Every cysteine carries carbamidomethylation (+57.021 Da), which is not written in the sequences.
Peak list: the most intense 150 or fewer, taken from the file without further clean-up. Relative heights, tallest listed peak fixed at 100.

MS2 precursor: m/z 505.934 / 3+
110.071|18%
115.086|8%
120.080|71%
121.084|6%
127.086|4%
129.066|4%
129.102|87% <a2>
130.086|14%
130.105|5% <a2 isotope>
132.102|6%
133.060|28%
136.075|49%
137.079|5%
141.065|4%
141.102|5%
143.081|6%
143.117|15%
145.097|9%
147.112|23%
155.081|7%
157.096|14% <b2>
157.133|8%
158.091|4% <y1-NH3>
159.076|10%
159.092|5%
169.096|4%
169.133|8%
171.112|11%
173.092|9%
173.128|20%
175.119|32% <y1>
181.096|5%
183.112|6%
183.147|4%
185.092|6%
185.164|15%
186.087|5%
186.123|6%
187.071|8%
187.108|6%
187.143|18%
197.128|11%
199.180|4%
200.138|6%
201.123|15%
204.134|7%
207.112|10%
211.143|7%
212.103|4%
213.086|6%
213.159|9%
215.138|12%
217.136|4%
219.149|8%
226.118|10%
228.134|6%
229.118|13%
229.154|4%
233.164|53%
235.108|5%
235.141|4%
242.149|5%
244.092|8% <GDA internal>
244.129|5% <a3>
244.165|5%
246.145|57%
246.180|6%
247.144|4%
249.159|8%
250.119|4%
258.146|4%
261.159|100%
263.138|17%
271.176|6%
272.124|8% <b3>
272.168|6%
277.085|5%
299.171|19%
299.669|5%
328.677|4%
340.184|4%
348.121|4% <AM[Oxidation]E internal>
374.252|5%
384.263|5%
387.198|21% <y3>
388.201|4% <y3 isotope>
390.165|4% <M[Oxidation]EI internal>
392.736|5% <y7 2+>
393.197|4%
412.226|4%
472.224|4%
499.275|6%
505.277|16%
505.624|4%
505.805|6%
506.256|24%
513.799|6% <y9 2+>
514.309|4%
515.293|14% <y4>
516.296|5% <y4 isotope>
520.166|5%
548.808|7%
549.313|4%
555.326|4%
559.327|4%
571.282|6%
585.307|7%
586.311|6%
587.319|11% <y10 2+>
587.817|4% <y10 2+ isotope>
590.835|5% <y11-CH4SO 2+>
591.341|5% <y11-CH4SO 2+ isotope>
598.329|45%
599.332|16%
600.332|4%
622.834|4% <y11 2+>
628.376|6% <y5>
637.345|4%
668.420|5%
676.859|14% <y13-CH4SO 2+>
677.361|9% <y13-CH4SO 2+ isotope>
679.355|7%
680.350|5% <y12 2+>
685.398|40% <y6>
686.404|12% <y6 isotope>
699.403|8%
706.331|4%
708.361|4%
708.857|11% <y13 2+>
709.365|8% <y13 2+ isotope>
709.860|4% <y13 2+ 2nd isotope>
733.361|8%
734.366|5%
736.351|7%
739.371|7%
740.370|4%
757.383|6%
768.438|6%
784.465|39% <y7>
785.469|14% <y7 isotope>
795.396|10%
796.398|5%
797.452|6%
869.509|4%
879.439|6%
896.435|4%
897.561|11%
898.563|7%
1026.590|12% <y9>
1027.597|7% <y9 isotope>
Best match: VGDAM[Oxidation]EIVGIKPDR
Confidence in the match: 0.99
Modifications: oxidation on M5 | Formula: C64H110N18O22S | Theoretical neutral mass: 1514.7763 Da | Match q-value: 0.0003 | Precursor neutral mass: 1514.780 Da | Stretches of unproven order: E6-I7, P12-D13

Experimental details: For digestion, trypsin was used. Instrument used: Orbitrap Exploris 480. Fragmentation used: HCD.